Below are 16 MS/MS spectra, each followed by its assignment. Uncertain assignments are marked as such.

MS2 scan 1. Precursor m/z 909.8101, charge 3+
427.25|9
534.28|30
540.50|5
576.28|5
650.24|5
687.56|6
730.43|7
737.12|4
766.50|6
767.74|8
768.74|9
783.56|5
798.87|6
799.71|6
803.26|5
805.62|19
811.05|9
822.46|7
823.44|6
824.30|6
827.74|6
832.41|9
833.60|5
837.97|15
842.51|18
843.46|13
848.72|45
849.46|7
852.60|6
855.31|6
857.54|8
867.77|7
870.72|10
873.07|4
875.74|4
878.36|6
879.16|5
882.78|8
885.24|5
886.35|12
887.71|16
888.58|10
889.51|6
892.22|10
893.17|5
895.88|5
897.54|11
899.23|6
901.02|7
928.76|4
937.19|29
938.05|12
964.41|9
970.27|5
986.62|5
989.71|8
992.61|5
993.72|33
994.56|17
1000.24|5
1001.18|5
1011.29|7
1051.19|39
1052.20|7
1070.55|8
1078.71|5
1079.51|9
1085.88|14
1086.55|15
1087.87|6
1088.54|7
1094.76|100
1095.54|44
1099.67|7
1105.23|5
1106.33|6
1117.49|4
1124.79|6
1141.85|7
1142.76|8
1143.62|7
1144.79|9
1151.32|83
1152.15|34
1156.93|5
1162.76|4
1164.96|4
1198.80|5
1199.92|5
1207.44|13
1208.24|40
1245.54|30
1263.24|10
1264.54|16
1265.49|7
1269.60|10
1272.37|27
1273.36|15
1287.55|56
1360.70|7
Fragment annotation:
y(8): 1088.54
y(12)^2: 766.50
y(14)^2 +QN: 887.71
y(15)^2 +V: 937.19
y(16)^2 +I: 993.72
y(17)^2 +D: 1051.19
y(18)^2 +S: 1094.76
y(19)^2 +L: 1151.32
y(20)^2 +I: 1207.44
y(20)^3: 805.62
y(21)^2 +E: 1272.37
y(21)^3: 848.72
y(22)^3 +I: 886.35
b(4): 427.25
y(21)-H2O^2: 1263.24
y(8)-H2O or b(19)^2: 1070.55
Peptide: AIEILSDIVQNSKLDEQEIERER 99%
Calculated mass: 2726.4087 Da; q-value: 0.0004

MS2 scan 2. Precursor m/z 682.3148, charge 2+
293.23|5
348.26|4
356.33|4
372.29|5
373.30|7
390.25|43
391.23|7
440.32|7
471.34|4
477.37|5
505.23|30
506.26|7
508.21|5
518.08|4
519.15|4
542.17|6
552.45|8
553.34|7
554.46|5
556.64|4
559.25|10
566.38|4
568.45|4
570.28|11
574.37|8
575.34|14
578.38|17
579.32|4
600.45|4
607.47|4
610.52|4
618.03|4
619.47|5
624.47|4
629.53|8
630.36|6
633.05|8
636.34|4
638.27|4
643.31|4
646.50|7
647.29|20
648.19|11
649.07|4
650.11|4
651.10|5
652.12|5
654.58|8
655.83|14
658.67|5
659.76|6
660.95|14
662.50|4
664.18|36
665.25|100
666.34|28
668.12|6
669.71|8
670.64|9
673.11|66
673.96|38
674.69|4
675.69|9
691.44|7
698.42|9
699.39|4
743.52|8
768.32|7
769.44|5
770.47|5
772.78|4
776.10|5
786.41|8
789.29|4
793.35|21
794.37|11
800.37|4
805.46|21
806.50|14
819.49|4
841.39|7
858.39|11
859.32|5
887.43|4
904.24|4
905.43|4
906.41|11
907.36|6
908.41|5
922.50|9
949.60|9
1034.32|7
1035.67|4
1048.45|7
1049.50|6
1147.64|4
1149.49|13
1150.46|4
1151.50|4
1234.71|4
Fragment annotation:
y(3) +NSK: 348.26
y(4) +E: 477.37
y(5) +T: 578.38
y(6) +L: 691.44
y(7) +N: 805.46
y(10) +ENV: 1147.64
y(10)^2: 574.37
b(5): 559.25
b(7) +NL: 786.41
b(5)-NH3: 542.17
b(7)-H2O: 768.32
y(5) isotope: 579.32
y(7) isotope: 806.50
Peptide: SEENVNLTENSK 70% or VNDQLQC(cam)PTC(cam)K via the M+1 peak 15%
The evidence is split between these peptides.

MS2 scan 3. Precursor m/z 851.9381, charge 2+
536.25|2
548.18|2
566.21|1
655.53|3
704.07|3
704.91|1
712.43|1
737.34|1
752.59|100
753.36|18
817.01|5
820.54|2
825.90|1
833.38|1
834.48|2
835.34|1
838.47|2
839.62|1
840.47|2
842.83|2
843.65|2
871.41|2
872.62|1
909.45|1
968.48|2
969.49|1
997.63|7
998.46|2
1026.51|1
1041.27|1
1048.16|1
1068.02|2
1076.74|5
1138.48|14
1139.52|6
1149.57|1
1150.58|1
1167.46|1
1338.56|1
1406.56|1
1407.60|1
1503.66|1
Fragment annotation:
y(4): 536.25
y(11)^2: 655.53
y(12)^2 +P: 704.07
y(13)^2 +P: 752.59
Peptide: AKPPPADDFIDIFEK 90%
Calculated mass: 1701.8614 Da; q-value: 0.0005

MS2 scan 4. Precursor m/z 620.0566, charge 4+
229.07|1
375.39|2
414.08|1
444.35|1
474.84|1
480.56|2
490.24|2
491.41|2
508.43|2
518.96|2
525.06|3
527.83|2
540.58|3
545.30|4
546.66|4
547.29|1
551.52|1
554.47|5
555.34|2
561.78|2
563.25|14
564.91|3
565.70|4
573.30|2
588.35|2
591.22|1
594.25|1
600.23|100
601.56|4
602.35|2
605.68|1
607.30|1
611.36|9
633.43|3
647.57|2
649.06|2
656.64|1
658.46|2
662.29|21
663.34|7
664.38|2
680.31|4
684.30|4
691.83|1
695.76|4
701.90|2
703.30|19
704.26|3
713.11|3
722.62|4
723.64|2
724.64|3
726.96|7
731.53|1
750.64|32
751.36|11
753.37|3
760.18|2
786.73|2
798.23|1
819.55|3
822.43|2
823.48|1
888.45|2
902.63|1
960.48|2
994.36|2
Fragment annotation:
y(3) +LSR: 375.39
y(7): 822.43
y(12)^2: 722.62
y(15)^3 +PEK: 600.23
y(18)^3 +GHD: 703.30
y(20)^3 +AA: 750.64
b(7): 680.31
b(7)-H2O: 662.29
b(14)-NH3^2 or b(14)-H2O^2: 751.36
b(7)-H2O isotope: 663.34
y(7) isotope: 823.48
Peptide: EVAAGHDPEKELLEHGFQDLSR 99%
Calculated mass: 2476.1983 Da; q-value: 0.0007

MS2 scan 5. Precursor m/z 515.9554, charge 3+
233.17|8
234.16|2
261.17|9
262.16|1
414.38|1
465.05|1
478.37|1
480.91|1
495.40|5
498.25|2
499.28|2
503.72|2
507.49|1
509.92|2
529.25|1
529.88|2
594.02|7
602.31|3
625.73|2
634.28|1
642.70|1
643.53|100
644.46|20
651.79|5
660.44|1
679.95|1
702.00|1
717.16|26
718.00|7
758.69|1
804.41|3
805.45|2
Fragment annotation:
y(11)^2: 594.02
y(12)^2 +V: 643.53
y(13)^2 +F: 717.16
b(2) +IF: 261.17
a(2): 233.17
Peptide: IFVEEGTKDIPIGK 99%
Calculated mass: 1544.8450 Da; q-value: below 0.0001

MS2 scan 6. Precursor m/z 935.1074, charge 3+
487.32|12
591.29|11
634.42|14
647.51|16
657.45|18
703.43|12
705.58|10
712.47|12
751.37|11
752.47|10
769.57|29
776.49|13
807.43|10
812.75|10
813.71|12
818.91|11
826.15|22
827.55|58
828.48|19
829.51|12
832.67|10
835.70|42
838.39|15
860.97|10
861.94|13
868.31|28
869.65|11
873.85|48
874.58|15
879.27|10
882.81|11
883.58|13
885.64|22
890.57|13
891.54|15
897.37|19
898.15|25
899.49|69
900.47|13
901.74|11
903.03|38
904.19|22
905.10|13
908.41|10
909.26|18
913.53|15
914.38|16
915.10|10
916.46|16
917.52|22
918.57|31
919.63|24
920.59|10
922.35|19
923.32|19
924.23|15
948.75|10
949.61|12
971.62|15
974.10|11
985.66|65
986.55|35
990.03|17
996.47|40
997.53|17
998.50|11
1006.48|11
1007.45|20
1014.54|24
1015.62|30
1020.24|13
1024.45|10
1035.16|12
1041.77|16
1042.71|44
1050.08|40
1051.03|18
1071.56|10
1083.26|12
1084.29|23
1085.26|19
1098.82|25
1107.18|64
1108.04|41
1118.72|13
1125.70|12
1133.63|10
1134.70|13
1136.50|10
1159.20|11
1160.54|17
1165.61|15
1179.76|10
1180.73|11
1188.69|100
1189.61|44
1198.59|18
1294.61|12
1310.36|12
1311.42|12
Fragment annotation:
y(5): 487.32
y(6) +F: 634.42
y(8) +GF: 838.39
y(10) +GT: 996.47
y(11) +H: 1133.63
y(12)^2 +C(cam): 647.51
y(14)^2 +DE: 769.57
y(15)^2 +I: 826.15
y(16)^2 +F: 899.49
y(18)^2 +MV: 1014.54
y(19)^2 +A: 1050.08
y(20)^2 +N: 1107.18
y(21)^2 +Y: 1188.69
y(23)^2 +DK: 1310.36
y(23)^3: 873.85
b(5): 591.29
b(7) +NA: 776.49
b(9) +MV: 1006.48
b(20)^2: 1159.20
y(22)^3 or b(14)^2: 835.70
y(10) isotope: 997.53
Peptide: LADKYNAMVFIDEC(cam)HGTGFFGPTGR 99%
Calculated mass: 2802.2894 Da; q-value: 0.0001

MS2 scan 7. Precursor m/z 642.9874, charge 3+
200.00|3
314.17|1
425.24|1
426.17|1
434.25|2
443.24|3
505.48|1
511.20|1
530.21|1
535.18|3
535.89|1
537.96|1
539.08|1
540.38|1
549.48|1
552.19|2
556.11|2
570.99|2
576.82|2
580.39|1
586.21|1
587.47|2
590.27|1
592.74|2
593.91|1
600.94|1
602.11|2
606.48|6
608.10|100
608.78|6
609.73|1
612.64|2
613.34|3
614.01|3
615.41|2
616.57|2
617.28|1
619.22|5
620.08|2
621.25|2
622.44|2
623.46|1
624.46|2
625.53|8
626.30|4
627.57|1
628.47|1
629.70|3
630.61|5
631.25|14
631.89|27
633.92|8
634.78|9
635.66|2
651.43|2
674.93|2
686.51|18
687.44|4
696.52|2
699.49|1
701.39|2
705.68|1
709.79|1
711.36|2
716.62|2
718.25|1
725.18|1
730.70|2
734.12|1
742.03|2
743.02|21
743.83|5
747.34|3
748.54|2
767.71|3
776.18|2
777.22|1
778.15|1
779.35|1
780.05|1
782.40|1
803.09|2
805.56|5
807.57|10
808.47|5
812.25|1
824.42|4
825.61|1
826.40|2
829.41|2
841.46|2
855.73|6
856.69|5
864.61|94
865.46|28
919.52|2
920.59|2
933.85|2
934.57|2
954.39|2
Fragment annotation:
y(11)^2: 606.48
y(12)^2 +C(cam): 686.51
y(14)^2 +EL: 807.57
y(15)^2 +N: 864.61
b(2) +AQ: 200.00
b(4) +NE: 443.24
y(13)^2 or b(14)-H2O^2: 743.02
Peptide: AQNELC(cam)AATQSLSQHLR 99%
Calculated mass: 1925.9378 Da; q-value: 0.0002

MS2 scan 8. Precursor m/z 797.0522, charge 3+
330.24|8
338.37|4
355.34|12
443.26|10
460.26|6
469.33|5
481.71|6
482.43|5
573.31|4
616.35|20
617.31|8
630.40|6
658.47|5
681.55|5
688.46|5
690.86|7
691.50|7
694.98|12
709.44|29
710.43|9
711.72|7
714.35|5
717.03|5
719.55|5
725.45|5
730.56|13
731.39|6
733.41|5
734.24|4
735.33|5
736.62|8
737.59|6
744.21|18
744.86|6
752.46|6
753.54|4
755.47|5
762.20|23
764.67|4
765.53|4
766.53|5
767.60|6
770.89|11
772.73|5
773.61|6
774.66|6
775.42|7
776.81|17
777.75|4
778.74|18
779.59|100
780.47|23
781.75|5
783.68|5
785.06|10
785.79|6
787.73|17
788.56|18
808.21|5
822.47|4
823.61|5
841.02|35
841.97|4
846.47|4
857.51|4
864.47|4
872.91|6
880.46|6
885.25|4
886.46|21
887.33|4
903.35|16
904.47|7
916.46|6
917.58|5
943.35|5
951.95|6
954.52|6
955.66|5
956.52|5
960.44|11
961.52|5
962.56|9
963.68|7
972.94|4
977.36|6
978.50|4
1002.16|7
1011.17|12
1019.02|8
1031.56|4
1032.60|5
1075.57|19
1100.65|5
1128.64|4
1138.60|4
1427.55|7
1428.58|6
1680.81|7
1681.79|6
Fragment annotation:
y(6): 709.44
y(6)^2: 355.34
y(9) +PGV: 962.56
y(14)^2: 744.21
b(7): 775.42
b(8) +Q: 903.35
b(13): 1427.55
b(16) +PGV: 1680.81
b(16)^2: 841.02
y(6) isotope: 710.43
b(8) isotope: 904.47
y(9) isotope: 963.68
b(13) isotope: 1428.58
b(16) isotope: 1681.79
Peptide: GTDDPC(cam)EQPAQLDPGVPPQVIR 90%
Calculated mass: 2388.1380 Da; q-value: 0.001; Protein match: NAD(P)H oxidase (H2O2-forming) (A0A8W8MSM9); Organism: Magallana gigas

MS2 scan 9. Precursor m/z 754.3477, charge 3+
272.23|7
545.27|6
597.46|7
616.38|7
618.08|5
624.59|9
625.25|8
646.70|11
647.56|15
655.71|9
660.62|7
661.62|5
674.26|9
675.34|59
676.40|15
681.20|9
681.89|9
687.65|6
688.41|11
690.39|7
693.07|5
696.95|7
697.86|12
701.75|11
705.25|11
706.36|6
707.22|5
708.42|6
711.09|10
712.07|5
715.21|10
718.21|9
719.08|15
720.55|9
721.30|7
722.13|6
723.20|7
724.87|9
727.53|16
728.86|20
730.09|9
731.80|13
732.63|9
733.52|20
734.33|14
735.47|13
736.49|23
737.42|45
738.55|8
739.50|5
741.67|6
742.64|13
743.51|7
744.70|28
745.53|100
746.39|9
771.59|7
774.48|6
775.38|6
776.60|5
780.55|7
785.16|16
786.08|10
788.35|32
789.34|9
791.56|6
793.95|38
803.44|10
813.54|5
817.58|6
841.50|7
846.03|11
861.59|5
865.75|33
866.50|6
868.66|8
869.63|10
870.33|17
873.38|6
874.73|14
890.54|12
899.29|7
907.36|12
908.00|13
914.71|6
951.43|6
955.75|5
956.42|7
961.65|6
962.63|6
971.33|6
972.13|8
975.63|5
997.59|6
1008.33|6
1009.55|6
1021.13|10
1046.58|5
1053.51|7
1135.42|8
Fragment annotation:
y(6): 675.34
y(7) +L: 788.35
y(8) +Y: 951.43
y(16)^2: 907.36
y(18)^2 +VQ: 1021.13
y(18)^3: 681.20
b(5): 545.27
b(12)^2: 655.71
b(13)^2 +Y: 737.42
b(14)^2 +L: 793.95
y(6) isotope: 676.40
y(7) isotope: 789.34
Peptide: GYVQPHVDGENNYLPMEGNK 99%
Calculated mass: 2260.0219 Da; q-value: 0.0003

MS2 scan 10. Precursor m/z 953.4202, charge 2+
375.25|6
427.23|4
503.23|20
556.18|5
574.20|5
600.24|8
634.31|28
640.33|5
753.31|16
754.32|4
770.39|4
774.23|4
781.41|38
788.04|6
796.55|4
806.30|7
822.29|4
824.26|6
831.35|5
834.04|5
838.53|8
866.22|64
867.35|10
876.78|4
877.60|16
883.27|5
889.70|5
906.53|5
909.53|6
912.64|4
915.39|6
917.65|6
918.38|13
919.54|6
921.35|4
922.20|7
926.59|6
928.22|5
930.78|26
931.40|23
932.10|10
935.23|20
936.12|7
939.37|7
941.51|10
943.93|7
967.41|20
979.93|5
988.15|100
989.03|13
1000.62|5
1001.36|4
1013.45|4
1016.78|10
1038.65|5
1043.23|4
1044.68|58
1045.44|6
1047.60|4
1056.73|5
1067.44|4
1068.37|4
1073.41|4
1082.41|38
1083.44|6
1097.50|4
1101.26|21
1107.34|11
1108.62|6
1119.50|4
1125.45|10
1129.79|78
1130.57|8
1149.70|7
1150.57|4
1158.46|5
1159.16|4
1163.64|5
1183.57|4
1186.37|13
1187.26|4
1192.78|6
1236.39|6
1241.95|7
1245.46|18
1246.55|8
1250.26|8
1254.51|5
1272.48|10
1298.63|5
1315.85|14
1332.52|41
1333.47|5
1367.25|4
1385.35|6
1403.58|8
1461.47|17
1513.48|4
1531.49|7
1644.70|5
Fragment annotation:
y(3) +LSR: 375.25
y(5) +GA: 503.23
y(6) +M: 634.31
y(7) +F: 781.41
y(8) +W: 967.41
y(9) +D: 1082.41
y(10) +Y: 1245.46
y(11) +S: 1332.52
y(12) +E: 1461.47
y(14)^2 +SL: 831.35
b(5): 574.20
b(7) +SY: 824.26
b(8) +D: 939.37
b(9) +W: 1125.45
b(10) +F: 1272.48
b(11) +M: 1403.58
b(13) +GA: 1531.49
b(4)-H2O: 427.23
b(5)-H2O: 556.18
b(7)-H2O: 806.30
b(8)-H2O: 921.35
b(9)-H2O: 1107.34
b(10)-H2O: 1254.51
b(13)-H2O: 1513.48
y(9) isotope: 1083.44
y(10) isotope: 1246.55
y(11) isotope: 1333.47
Peptide: EDSLESYDWFMGALSR 99%
Calculated mass: 1904.8251 Da; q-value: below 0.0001

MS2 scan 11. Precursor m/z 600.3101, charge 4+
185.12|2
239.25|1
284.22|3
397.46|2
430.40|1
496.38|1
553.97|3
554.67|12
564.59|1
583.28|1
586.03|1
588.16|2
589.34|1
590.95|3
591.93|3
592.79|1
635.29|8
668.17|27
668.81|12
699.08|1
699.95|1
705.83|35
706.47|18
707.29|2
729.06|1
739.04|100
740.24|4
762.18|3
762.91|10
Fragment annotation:
y(13)^3: 553.97
y(14)^3 +D: 591.93
y(15)^3 +E: 635.29
y(16)^3 +V: 668.17
y(17)^3 +L: 705.83
y(18)^3 +V: 739.04
b(2) +LA: 185.12
b(3) +V: 284.22
Peptide: LAVLVEDFDRPFHPDEMVLR 90%
Calculated mass: 2397.2151 Da; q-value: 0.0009

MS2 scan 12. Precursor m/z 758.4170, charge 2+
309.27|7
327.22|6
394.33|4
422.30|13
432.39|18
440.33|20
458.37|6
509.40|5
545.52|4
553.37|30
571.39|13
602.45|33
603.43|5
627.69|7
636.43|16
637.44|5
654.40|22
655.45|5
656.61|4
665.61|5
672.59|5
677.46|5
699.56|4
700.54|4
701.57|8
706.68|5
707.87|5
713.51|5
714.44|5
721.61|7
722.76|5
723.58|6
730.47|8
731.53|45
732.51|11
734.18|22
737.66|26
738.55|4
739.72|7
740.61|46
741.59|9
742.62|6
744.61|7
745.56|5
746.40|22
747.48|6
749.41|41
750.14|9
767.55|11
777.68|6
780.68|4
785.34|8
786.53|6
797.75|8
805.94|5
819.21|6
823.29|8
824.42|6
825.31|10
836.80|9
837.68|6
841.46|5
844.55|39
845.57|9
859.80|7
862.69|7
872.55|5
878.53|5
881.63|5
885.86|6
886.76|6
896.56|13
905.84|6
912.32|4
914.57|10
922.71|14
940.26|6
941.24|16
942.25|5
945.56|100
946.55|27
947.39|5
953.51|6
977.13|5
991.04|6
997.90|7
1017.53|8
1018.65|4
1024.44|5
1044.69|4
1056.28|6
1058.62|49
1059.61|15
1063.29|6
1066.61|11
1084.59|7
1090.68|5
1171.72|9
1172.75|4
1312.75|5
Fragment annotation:
y(4): 432.39
y(5) +I: 545.52
y(6) +G: 602.45
y(7) +E: 731.53
y(8) +I: 844.55
y(9) +T: 945.56
y(10) +L: 1058.62
y(11) +L: 1171.72
b(5): 458.37
b(6) +L: 571.39
b(9) +TIE: 914.57
b(11) +GI: 1084.59
b(13) +DL: 1312.75
y(7)-H2O: 713.51
b(4)-H2O: 327.22
b(5)-H2O: 440.33
b(6)-H2O: 553.37
b(7)-H2O: 654.40
b(8)-H2O: 767.55
b(9)-H2O: 896.56
b(10)-H2O: 953.51
b(11)-H2O: 1066.61
parent-H2O^2: 749.41
y(6) isotope: 603.43
b(7)-H2O isotope: 655.45
y(7) isotope: 732.51
y(8) isotope: 845.57
y(9) isotope: 946.55
y(10) isotope: 1059.61
y(11) isotope: 1172.75
Peptide: EGGTLLTIEGIDLGK 99%
Calculated mass: 1514.8192 Da; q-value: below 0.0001

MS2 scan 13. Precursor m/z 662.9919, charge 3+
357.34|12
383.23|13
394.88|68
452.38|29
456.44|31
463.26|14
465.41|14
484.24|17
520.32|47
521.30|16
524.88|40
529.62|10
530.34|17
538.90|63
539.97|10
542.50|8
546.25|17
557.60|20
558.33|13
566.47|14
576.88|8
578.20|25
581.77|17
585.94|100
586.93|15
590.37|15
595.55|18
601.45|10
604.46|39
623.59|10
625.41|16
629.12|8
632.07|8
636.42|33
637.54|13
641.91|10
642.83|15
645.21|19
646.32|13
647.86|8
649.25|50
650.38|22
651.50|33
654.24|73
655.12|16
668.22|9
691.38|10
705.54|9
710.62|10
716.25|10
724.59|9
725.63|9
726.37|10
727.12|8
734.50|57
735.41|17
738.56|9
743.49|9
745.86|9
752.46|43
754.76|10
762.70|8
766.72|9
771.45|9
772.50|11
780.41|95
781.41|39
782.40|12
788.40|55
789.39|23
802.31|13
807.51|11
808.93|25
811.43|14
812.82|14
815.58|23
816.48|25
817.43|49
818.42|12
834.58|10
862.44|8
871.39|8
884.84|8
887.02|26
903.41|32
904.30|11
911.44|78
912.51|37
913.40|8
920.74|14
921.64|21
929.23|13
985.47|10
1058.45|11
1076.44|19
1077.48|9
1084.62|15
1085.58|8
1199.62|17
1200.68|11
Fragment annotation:
y(3) +PLK: 357.34
y(4) +Y: 520.32
y(5) +E: 649.25
y(6) +M: 780.41
y(7) +M: 911.44
y(8) +F: 1058.45
y(10)^2 +EN: 651.50
y(14)^2: 887.02
b(8)^2: 465.41
b(9) +F: 1076.44
b(9)^2: 538.90
b(10)^2 +M: 604.46
b(12)^2 +ME: 734.50
y(7)^2 or b(8)-H2O^2: 456.44
y(4) isotope: 521.30
y(5) isotope: 650.38
y(6) isotope: 781.41
y(7) isotope: 912.51
b(9) isotope: 1077.48
Peptide: TLKDVEENFMMEYPLK 99%
Calculated mass: 1985.9478 Da; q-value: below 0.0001

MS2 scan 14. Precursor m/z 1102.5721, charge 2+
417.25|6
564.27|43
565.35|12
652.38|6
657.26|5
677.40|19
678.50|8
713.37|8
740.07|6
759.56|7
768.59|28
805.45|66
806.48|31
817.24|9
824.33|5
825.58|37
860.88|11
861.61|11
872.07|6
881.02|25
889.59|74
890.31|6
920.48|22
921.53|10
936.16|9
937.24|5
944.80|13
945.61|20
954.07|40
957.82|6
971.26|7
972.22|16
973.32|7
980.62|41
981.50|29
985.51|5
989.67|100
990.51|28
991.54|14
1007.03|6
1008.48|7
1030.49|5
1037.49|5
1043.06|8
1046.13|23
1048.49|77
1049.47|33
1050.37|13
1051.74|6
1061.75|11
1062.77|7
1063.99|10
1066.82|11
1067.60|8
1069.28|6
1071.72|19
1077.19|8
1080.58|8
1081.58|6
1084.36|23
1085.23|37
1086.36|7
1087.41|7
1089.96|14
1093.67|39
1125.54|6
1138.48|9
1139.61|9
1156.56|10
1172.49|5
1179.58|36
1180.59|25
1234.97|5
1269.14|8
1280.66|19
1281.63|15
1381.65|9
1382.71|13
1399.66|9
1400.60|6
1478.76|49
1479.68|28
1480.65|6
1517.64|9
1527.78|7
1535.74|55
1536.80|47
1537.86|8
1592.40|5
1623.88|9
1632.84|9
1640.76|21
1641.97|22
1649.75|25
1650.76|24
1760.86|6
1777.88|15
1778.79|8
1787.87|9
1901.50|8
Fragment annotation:
y(3) +LER: 417.25
y(4) +F: 564.27
y(5) +I: 677.40
y(6) +K: 805.45
y(7) +D: 920.48
y(8) +A: 991.54
y(9) +G: 1048.49
y(10) +M: 1179.58
y(11) +T: 1280.66
y(13) +PT: 1478.76
y(13)^2: 740.07
y(14) +G: 1535.74
y(14)^2: 768.59
y(15) +N: 1649.75
y(15)^2: 825.58
y(16)^2 +A: 860.88
y(17) +G: 1777.88
y(17)^2: 889.59
y(18)^2 +E: 954.07
y(19)^2 +A: 989.67
y(20)^2 +I: 1046.13
b(12): 1156.56
b(15) +GAD: 1399.66
b(16) +K: 1527.78
b(17) +I: 1640.76
b(18) +F: 1787.87
y(9)-H2O: 1030.49
y(15)-NH3: 1632.84
y(17)-NH3: 1760.86
y(19)-H2O^2: 980.62
b(7)-NH3: 652.38
b(11)-NH3: 1008.48
b(12)-H2O: 1138.48
y(12) or b(15)-H2O: 1381.65
parent-H2O^2: 1093.67
y(4) isotope: 565.35
y(5) isotope: 678.50
y(6) isotope: 806.48
y(7) isotope: 921.53
y(9) isotope: 1049.47
y(10) isotope: 1180.59
y(11) isotope: 1281.63
b(15) isotope: 1400.60
y(13) isotope: 1479.68
y(14) isotope: 1536.80
y(15) isotope: 1650.76
y(17) isotope: 1778.79
Peptide: IIAEGANGPTTMGADKIFLER 99%
Calculated mass: 2203.1307 Da; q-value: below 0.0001

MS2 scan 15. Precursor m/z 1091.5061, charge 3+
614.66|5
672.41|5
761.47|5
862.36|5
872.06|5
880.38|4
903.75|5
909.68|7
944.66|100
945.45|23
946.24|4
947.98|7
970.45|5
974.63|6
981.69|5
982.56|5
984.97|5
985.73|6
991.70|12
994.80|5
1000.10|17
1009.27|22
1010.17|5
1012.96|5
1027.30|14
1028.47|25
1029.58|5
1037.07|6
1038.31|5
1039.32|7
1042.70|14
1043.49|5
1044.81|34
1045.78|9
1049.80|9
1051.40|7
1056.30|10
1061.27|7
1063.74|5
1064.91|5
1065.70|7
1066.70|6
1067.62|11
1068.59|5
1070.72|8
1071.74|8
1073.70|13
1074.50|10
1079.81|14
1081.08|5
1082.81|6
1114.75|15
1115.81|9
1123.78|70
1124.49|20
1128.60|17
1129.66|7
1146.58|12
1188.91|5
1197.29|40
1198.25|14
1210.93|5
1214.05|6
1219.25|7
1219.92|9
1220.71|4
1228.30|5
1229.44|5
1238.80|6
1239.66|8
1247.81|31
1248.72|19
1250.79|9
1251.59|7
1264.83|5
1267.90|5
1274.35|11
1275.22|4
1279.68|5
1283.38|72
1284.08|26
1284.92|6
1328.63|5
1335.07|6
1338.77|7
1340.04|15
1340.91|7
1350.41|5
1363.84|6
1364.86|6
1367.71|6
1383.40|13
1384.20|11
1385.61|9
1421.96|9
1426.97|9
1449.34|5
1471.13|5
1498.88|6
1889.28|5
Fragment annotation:
y(10): 1128.60
y(18)^2: 944.66
y(19)^2 +E: 1009.27
y(20)^2 +A: 1044.81
y(22)^2 +GT: 1123.78
y(23)^2 +F: 1197.29
y(24)^2 +T: 1247.81
y(25)^2 +A: 1283.38
y(26)^2 +I: 1340.04
y(27)^2 +S: 1383.40
y(28)^2 +S: 1426.97
y(30)^2 +GS: 1498.88
b(9): 880.38
b(10) +F: 1027.30
b(14): 1385.61
y(22)-H2O^2: 1114.75
b(9)-H2O: 862.36
b(14)-H2O: 1367.71
y(10) isotope: 1129.66
Peptide: EFGSSSIATFGTAEPGSGTFNVPHSMTLAEDK 90%
Calculated mass: 3271.4979 Da; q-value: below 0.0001

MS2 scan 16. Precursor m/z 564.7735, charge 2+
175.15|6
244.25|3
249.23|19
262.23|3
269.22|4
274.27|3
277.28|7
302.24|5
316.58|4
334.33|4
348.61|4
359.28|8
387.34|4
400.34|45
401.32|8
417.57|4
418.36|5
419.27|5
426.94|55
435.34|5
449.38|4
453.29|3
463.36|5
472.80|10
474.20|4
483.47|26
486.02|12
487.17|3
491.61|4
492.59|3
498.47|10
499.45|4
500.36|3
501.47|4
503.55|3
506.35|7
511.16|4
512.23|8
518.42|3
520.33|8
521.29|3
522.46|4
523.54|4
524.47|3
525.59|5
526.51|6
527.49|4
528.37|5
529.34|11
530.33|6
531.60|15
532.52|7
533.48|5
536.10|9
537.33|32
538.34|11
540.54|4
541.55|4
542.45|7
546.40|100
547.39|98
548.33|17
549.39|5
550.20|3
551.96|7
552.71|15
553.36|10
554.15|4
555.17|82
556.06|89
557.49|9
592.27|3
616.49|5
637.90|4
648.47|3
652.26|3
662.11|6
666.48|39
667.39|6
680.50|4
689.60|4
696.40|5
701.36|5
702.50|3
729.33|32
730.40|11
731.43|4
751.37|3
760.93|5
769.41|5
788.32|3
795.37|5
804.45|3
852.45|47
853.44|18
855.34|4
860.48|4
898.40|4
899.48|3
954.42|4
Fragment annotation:
y(1) +R: 175.15
y(3) +PQ: 400.34
y(4) +H: 537.33
y(5) +E: 666.48
y(6) +E: 795.37
y(7) +G: 852.45
y(7)^2: 426.94
y(8)^2 +L: 483.47
b(2) +YL: 277.28
b(4) +GE: 463.36
b(5) +E: 592.27
b(6) +H: 729.33
b(8) +PQ: 954.42
y(4)-NH3: 520.33
a(2): 249.23
parent-H2O^2: 556.06
y(3) isotope: 401.32
y(4)-NH3 isotope: 521.29
y(4) isotope: 538.34
y(5) isotope: 667.39
b(6) isotope: 730.40
y(7) isotope: 853.44
Peptide: YLGEEHPQR 99%
Calculated mass: 1127.5360 Da; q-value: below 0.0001

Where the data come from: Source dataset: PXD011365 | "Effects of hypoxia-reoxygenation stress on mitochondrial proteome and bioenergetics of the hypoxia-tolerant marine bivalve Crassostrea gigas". The sample analysed here came from Magallana gigas. Digestion enzyme: trypsin. The fragment scans are low resolution (about ±0.5 m/z).